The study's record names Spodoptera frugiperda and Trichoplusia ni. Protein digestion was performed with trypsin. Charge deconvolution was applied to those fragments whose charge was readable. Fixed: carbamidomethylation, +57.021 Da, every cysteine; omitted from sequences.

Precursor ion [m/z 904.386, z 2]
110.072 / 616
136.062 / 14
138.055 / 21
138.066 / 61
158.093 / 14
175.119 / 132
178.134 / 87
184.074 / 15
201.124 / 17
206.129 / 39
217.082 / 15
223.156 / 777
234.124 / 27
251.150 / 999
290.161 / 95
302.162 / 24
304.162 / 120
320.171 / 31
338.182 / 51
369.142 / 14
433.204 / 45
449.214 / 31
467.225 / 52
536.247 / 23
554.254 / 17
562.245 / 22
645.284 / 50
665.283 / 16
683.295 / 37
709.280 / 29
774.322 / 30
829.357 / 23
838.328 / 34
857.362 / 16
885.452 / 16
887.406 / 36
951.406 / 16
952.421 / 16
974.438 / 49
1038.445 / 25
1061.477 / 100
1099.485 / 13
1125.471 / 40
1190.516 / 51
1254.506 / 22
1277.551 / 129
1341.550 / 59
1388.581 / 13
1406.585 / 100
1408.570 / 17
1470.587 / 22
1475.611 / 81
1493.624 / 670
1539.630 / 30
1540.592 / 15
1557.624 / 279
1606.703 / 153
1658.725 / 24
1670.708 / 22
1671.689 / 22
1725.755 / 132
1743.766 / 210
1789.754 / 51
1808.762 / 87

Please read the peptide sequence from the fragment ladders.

The uncharged mass of the precursor at m/z 904.386 (2+) is 1806.757 Da.

y series, C-terminal end first, starting from the mass of water plus a proton (19.018):
y1 175.119: +156.101 = R
y2 304.162: +129.043 = E
y3 433.204: +129.042 = E
y4 562.245: +129.041 = E
y5 709.280: +147.035 = M(+15.99)
y6 838.328: +129.048 = E
y7 951.406: +113.078 = L/I
y8 1038.445: +87.039 = S
y9 1125.471: +87.026 = S
y10 1254.506: +129.035 = E
y11 1341.550: +87.044 = S
y12 1470.587: +129.037 = E
y13 1557.624: +87.037 = S
y14 1670.708: +113.084 = L/I
What remains between the final y ion and the whole peptide (MH+)? 137.06 = H

Here is the b series, read from the N-terminus and starting from a proton (1.007):
b2 251.150: +250.143 = a gap, perhaps H + L/I
b3 338.182: +87.032 = S
b4 467.225: +129.043 = E
b5 554.254: +87.029 = S
b6 683.295: +129.041 = E
b8 857.362: +174.067 = a mass that would fit S + S
b10 1099.485: +242.123 = a gap, perhaps E + L/I, or K + N

The match is the peptide HLSESESSLEM[+15.9949]EEER. Its calculated mass is 1806.758 Da. Note that the steps do not separate L from I.

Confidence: 0.99
Labelled peaks: 110.072 [H immonium]; 158.093 [y1-NH3]; 175.119 [y1]; 201.124 [internal LS]; 217.082 [internal SE]; 223.156 [a2]; 251.150 [b2]; 304.162 [y2]; 320.171 [b3-H2O]; 338.182 [b3]; 433.204 [y3]; 449.214 [b4-H2O]; 467.225 [b4]; 536.247 [b5-H2O]; 554.254 [b5]; 562.245 [y4]; 645.284 [y5-CH4SO]; 665.283 [b6-H2O]; 683.295 [b6]; 709.280 [y5]; 774.322 [y6-CH4SO]; 838.328 [y6]; 857.362 [b8]; 887.406 [y7-CH4SO]; 951.406 [y7]; 974.438 [y8-CH4SO]; 1038.445 [y8]; 1061.477 [y9-CH4SO]; 1099.485 [b10]; 1125.471 [y9]; 1190.516 [y10-CH4SO]; 1254.506 [y10]; 1277.551 [y11-CH4SO]; 1341.550 [y11]; 1406.585 [y12-CH4SO]; 1470.587 [y12]; 1493.624 [y13-CH4SO]; 1540.592 [y13-NH3]; 1557.624 [y13]; 1606.703 [y14-CH4SO]; 1670.708 [y14]